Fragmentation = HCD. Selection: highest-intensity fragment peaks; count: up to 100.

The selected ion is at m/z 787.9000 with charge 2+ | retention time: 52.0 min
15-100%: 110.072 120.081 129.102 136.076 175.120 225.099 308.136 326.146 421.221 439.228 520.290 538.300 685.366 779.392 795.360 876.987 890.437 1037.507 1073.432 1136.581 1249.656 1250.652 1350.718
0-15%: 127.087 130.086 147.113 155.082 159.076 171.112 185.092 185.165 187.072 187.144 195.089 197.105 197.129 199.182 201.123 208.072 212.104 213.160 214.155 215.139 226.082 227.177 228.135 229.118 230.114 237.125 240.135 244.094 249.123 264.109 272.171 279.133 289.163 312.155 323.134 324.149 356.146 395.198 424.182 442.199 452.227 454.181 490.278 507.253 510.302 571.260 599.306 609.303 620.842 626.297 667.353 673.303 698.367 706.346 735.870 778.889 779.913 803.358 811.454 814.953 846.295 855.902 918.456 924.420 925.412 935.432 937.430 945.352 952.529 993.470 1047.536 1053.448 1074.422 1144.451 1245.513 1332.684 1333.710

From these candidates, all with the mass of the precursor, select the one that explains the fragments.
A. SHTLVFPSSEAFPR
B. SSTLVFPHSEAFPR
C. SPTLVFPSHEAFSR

Answer: A

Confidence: confident, 99%
Peak labels: y1+ at 175.12, y2+ at 272.17, y4+ at 490.28, y6+ at 706.35, y8+ at 890.44, y9+ at 1037.51, y10+ at 1136.58, y11+ at 1249.66, y12+ at 1350.72, b2+ at 225.10, b3+ at 326.15, b4+ at 439.23, b5+ at 538.30, b6+ at 685.37, y12-H2O+ at 1332.68, y13-NH3++ at 735.87, b3-H2O+ at 308.14, b4-H2O+ at 421.22, b5-H2O+ at 520.29, b6-H2O+ at 667.35, a2+ at 197.11, a5+ at 510.30, p-H2O++ at 778.89, p-NH3++ at 779.39, internal-PS at 185.09, internal-LV-CO at 185.17, internal-TL-CO at 187.14, internal-TL-H2O at 197.13, internal-LV at 213.16, internal-TL at 215.14, immonium H at 110.07, immonium F at 120.08, y11+ isotope at 1250.65